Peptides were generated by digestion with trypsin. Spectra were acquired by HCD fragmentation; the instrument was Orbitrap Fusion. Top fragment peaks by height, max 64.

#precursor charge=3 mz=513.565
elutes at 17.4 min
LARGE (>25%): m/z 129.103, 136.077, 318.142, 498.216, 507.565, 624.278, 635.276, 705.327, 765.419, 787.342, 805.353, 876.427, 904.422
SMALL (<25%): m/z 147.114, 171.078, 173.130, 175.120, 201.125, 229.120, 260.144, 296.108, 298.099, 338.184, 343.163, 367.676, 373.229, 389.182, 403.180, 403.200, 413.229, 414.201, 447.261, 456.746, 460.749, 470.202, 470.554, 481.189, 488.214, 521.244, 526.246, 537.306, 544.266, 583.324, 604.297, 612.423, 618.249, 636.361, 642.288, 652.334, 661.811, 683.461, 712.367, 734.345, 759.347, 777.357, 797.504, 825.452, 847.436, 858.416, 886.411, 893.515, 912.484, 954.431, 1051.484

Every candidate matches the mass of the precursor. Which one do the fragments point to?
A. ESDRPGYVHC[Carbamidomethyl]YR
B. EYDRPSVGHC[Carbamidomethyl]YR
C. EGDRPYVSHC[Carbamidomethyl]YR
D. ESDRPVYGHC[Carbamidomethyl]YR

Best fit: A
b and y ions matched: 19 for A, 8 for B, 8 for C and 14 for D.

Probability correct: 99%
Ions assigned: 136.077 [imm(Y)]; 175.120 [y1]; 298.099 [int(HC[Carbamidomethyl])]; 318.142 [y4 2+]; 338.184 [y2]; 367.676 [y5 2+]; 403.180 [b7 2+]; 403.200 [y9 3+]; 470.202 [b4-H2O]; 470.554 [y11 3+]; 481.189 [y3-NH3]; 488.214 [b4]; 498.216 [y3]; 507.565 [precursor-H2O 3+]; 521.244 [b9 2+]; 526.246 [y8 2+]; 604.297 [y9 2+]; 618.249 [y4-NH3]; 624.278 [b6-H2O]; 635.276 [y4]; 642.288 [b6]; 661.811 [y10 2+]; 705.327 [y11 2+]; 734.345 [y5]; 777.357 [a7]; 787.342 [b7-H2O]; 805.353 [b7]; 876.427 [a8]; 886.411 [b8-H2O]; 904.422 [b8]; 954.431 [y7]; 1051.484 [y8]